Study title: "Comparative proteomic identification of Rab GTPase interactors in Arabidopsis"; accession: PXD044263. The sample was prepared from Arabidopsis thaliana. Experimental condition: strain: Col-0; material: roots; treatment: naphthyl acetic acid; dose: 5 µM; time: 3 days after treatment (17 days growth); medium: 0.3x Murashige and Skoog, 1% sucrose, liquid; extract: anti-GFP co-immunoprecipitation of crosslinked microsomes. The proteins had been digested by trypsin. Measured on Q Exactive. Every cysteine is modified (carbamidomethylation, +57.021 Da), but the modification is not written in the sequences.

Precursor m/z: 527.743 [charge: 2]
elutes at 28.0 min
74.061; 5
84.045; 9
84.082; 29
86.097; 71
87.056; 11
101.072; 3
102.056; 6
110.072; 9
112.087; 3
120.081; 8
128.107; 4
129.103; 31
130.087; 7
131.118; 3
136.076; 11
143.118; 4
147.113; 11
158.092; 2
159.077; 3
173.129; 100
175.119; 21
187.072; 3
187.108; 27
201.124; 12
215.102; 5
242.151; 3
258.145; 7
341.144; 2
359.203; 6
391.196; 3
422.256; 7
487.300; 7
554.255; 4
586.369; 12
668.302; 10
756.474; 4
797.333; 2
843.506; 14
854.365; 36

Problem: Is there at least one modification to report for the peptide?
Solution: None.

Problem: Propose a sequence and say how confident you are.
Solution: SLGENYSER
Est. probability: 99%

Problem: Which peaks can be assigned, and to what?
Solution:
84.045: E-H2O immonium
86.097: L/I immonium
87.056: N immonium
102.056: E immonium
112.087: R-NH3 immonium
136.076: Y immonium
158.092: y1-NH3+
159.077: int(GE-CO)
173.129: a2+
175.119: y1+
187.072: int(GE)
201.124: b2+
258.145: b3+
391.196: y3+
554.255: y4+
668.302: y5+
797.333: y6+
854.365: y7+

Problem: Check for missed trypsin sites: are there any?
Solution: No, none.

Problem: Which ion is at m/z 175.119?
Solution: The ion at m/z 175.119 is y1+, corresponding to the last residue (R), charge 1+.

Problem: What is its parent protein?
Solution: Prohibitin-1, mitochondrial (PHB1, O49460), residues 118 to 126 (other genes whose proteins hold it: 1).

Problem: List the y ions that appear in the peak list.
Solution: y1, y3, y4, y5, y6 and y7.